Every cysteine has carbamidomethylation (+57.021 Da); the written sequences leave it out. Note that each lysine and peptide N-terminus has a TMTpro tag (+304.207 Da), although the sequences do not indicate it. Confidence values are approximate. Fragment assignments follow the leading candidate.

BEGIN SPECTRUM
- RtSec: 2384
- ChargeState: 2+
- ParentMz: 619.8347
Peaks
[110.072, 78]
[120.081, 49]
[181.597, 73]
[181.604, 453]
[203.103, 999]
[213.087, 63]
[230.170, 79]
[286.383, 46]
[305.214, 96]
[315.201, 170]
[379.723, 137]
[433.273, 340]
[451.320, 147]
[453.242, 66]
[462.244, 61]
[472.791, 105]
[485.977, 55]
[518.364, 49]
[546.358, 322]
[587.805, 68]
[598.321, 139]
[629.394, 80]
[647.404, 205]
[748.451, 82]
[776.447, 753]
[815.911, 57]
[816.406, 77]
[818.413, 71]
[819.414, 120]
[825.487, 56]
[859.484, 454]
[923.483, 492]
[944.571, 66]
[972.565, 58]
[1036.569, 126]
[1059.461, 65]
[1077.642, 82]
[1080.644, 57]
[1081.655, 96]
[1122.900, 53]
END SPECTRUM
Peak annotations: y2+ (203.103) | b1+ (433.273) | b2+ (546.358) | b3+ (647.404) | b4+ (776.447) | b5+ (923.483) | b6+ (1036.569) | b3-H2O+ (629.394) | b5-CH4SO+ (859.484) | b6-CH4SO+ (972.565) | a2+ (518.364) | a4+ (748.451) | cleaved tag (305.214)
Proposed sequence: QLTEM(+15.99)LPS (near certain, 99%)
Mass error: -0.0 ppm | Explained intensity: 61% | Bond coverage: 6 of 7 | Source protein: Transcription factor BTF3 (Btf3, Q64152) | Residues: 140-147 | Protein's organism: Mus musculus | Neutral mass: 1237.655 Da | Order taken from the database: P7-S8

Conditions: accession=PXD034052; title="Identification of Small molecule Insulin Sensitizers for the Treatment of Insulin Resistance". Taxon: Mus musculus. Conditions of this sample: multiplex: pooled TMTpro-16plex channels of mixed experimental conditions. Proteins were subjected to digestion with trypsin. The instrument in this experiment was Orbitrap Eclipse; ions were fragmented by HCD.